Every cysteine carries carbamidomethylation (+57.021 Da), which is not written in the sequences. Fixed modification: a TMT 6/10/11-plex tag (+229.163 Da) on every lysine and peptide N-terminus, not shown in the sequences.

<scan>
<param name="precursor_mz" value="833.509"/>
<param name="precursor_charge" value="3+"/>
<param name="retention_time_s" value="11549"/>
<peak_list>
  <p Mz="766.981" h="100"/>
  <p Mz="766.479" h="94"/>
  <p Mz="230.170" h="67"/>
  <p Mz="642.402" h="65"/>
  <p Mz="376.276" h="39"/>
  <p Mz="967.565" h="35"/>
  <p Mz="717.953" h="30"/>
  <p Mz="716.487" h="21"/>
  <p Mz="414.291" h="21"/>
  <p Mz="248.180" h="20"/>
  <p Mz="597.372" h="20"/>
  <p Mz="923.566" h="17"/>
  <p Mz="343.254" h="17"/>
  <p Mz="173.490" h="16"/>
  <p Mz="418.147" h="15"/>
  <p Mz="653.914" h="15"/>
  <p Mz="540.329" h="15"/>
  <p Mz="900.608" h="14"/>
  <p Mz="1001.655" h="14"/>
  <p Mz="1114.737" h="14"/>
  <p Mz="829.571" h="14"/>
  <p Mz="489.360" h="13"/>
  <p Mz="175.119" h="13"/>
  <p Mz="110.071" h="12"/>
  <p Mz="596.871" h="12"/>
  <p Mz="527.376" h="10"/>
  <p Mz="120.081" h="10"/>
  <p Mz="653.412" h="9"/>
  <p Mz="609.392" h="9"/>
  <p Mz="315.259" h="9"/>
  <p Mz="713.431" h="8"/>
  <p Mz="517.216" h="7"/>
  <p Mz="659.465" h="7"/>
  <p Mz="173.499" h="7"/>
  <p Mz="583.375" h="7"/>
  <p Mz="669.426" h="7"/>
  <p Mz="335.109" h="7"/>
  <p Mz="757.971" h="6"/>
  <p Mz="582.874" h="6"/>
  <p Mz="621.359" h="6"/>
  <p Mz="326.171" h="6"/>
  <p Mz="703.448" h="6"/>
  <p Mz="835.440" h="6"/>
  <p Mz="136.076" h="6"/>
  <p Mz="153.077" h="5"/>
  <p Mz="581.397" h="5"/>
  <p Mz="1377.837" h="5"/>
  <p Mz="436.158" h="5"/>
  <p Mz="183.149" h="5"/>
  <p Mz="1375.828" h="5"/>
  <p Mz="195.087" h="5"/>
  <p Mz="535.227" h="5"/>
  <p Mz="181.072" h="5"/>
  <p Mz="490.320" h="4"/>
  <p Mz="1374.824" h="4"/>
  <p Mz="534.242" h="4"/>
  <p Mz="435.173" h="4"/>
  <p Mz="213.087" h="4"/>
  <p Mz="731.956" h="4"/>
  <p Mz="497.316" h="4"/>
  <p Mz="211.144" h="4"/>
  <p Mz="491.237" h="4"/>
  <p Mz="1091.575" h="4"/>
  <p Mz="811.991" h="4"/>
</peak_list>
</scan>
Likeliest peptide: LALDPIDPPGKPIPLNITR (0.99)
Modified residues: only the fixed ones
Molecular formula: C110[13C]8H198N26[15N]2O30
Backbone bonds with an ion: 10 of 18
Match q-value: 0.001
Observed mass: 2497.505 Da
Peak annotations:
766.981 → y12²⁺ isotope
766.479 → y12²⁺
230.170 → cleaved tag
642.402 → b4
967.565 → b7
717.953 → y11²⁺
414.291 → b2
923.566 → y8
343.254 → b1
175.119 → y1
527.376 → b3
609.392 → int. PPGK
315.259 → a1
713.431 → y6
669.426 → y10²⁺
757.971 → y12-NH3²⁺
326.171 → int. LDP

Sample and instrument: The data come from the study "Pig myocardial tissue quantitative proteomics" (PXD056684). The sample was prepared from Sus scrofa domesticus. Experimental condition: strain: Large White; material: myocardial tissue. Protease: trypsin. The peptide ions were fragmented by HCD; the mass spectrometer was Orbitrap Fusion.